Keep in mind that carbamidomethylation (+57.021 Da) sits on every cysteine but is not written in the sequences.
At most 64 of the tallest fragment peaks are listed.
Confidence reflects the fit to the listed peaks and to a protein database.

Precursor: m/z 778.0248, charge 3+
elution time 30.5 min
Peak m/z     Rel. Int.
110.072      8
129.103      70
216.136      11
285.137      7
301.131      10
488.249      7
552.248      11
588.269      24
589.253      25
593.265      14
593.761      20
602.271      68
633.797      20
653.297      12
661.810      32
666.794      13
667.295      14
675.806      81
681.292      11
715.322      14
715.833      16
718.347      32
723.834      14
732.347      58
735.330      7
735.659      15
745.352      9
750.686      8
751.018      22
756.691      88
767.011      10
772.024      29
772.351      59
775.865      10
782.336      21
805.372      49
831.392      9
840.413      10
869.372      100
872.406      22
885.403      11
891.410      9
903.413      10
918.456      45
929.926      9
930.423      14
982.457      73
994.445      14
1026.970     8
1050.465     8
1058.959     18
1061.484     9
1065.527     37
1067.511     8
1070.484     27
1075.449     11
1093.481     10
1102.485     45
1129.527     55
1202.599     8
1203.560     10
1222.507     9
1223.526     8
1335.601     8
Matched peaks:
y7: 869.372
precursor-CH4SO^3+: 756.691
b11^2+: 675.806
y8: 982.457
b10^2+: 602.271
precursor-NH3^3+: 772.351
b12^2+: 732.347
y9: 1129.527
y7-CH4SO: 805.372
y8-CH4SO: 918.456
y18^2+: 1102.485
y9-CH4SO: 1065.527
precursor-H2O^3+: 772.024
y18-CH4SO^2+: 1070.484
b5: 589.253
y14^2+: 872.406
y6: 782.336
y10^2+: 633.797
b10-NH3^2+: 593.761
y17^2+: 1058.959
y15^2+ isotope: 930.423
b10-H2O^2+: 593.265
y16^2+: 994.445
y11^2+: 715.322
b12-NH3^2+: 723.834
b11-NH3^2+: 667.295
y4: 552.248
b8-H2O: 885.403
y5: 681.292
b2: 216.136
y18-H2O^2+: 1093.481
b8: 903.413
y14-CH4SO^2+: 840.413
b13^2+: 775.865
internal YH: 301.131
y15^2+: 929.926
y17-CH4SO^2+: 1026.970
immonium H: 110.072
y4-CH4SO: 488.249
internal HF: 285.137
Call: KSEEDGKEYHFISTEEM(ox)TR
Chance of being right: 99%
Not ruled out: none found
Modifications: oxidation on M17
Precursor mass error: +8.6 ppm
Intensity explained: 76%
Bonds covered: 13 of 18
Organism: Homo sapiens
Neutral mass: 2331.053 Da
Stretches of unproven order: G6-E8, E16-R19

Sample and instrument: Sample species: Homo sapiens. Digestion was done with trypsin. The peptide ions were fragmented by HCD.